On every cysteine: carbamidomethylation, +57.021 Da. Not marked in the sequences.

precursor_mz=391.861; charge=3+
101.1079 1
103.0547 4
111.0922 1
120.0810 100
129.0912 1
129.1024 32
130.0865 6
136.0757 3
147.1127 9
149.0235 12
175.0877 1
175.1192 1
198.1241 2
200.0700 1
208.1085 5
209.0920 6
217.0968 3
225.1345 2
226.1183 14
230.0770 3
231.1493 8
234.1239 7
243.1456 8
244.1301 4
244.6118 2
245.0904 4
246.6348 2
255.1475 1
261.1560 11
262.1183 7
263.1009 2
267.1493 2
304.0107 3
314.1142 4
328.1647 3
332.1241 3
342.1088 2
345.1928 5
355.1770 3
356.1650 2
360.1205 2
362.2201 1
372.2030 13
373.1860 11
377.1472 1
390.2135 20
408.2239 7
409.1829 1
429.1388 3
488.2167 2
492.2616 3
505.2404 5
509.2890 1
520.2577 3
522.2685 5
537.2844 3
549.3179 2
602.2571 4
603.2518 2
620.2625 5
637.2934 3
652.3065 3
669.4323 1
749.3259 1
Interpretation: KNFFDNFNK (99%)
Calculated mass: 1172.5615 Da; Explained intensity: 73%; Cleavages seen: 7 of 8; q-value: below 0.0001; From protein: YceI-like domain protein (HCBAA847_2166, A0AAI8MQV1); Position in protein: 89-97; Order not shown by the fragments: K1-N2
Explained peaks:
| m/z | ion |
|---|---|
| 147.11 | y1 |
| 261.16 | y2 |
| 408.22 | y3 |
| 522.27 | y4 |
| 637.29 | y5 |
| 243.15 | b2 |
| 390.21 | b3 |
| 537.28 | b4 |
| 652.31 | b5 |
| 129.10 | y1-H2O |
| 130.09 | y1-NH3 |
| 244.13 | y2-NH3 |
| 505.24 | y4-NH3 |
| 620.26 | y5-NH3 |
| 225.13 | b2-H2O |
| 226.12 | b2-NH3 |
| 372.20 | b3-H2O |
| 373.19 | b3-NH3 |
| 520.26 | b4-NH3 |
| 749.33 | b6-NH3 |
| 101.11 | a1 |
| 362.22 | a3 |
| 509.29 | a4 |
| 230.08 | DN internal |
| 234.12 | NF-CO internal |
| 262.12 | NF internal |
| 263.10 | FD internal |
| 377.15 | FDN internal |
| 120.08 | imm. F |

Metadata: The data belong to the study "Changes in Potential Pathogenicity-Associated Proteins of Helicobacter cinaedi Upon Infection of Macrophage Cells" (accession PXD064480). Species: Helicobacter cinaedi CCUG 18818 = ATCC BAA-847. Sample details: strain: ATCC BAA-847. Protease used: trypsin. Measurements were performed with Q Exactive HF as the instrument.